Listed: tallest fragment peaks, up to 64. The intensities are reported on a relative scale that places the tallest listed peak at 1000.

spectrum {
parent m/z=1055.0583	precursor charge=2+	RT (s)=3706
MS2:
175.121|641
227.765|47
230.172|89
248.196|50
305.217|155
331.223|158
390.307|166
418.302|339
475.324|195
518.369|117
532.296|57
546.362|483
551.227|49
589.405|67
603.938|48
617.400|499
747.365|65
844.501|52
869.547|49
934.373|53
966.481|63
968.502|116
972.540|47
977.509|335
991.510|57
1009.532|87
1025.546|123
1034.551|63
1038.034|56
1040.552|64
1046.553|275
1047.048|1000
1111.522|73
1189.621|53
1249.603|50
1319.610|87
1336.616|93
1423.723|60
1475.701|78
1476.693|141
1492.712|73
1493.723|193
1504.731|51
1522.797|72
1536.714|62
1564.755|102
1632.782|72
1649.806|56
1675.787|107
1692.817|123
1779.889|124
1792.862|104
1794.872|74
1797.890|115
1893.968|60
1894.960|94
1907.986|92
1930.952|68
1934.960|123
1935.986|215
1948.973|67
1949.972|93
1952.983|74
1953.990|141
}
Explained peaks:
175.121 y1
305.217 cleaved tag
331.223 y2
390.307 a1
418.302 b1
475.324 b2
518.369 a3
546.362 b3
589.405 a4
617.400 b4
972.540 b7
991.510 y9-17
1046.553 prec-17(2+)
1475.701 y13-17
1492.712 y13
Best hit: [+304.2071]-LGAAPEEESAYVAGERR - 0.99
Modified residues: a TMTpro tag on the N-terminus | Formula: C84[13C]7H146N24[15N]2O31 | Calculated mass: 2108.0823 Da | Precursor error: +9.4 ppm | Bond coverage: 7 of 16 | Species: Mus musculus | Precursor neutral mass: 2108.102 Da

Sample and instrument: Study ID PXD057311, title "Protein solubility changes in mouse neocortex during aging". Taxon: Mus musculus. The peptides result from digestion with trypsin. Tandem mass spectra were obtained on Orbitrap Exploris 480 by means of HCD fragmentation.